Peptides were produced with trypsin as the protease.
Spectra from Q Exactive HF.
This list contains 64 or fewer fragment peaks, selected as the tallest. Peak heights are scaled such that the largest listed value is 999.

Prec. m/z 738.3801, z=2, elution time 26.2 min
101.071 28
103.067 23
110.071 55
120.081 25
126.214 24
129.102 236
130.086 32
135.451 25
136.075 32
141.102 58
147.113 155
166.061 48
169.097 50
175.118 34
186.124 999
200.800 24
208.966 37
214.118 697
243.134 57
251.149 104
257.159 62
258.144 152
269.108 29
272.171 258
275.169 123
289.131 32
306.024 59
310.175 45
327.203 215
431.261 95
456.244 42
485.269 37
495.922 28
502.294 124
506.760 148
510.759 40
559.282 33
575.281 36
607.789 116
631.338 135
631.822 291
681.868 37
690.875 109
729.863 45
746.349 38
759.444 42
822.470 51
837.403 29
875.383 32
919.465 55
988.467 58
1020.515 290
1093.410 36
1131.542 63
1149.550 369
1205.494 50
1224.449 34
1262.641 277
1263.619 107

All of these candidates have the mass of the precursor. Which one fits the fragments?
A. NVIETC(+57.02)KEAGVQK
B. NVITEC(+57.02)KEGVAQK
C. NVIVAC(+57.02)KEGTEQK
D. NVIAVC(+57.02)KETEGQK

A

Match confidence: secure
Peak assignments: 147.113 y(1) +K; 275.169 y(2) +Q; 431.261 y(4) +GV; 502.294 y(5) +A; 631.338 y(6) +E; 919.465 y(8) +C(+57.02)K; 1020.515 y(9) +T; 510.759 y(9)(2+); 1149.550 y(10) +E; 575.281 y(10)(2+); 1262.641 y(11) +I; 631.822 y(11)(2+); 214.118 b(2) +NV; 327.203 b(3) +I; 456.244 b(4) +E; 129.102 y(1)-H2O; 130.086 y(1)-NH3; 257.159 y(2)-H2O; 258.144 y(2)-NH3; 485.269 y(5)-NH3; 1131.542 y(10)-H2O; 310.175 b(3)-NH3; 186.124 a(2); 729.863 prec-NH3(2+); 243.134 IE internal; 289.131 C(+57.02)K internal; 101.071 imm(Q)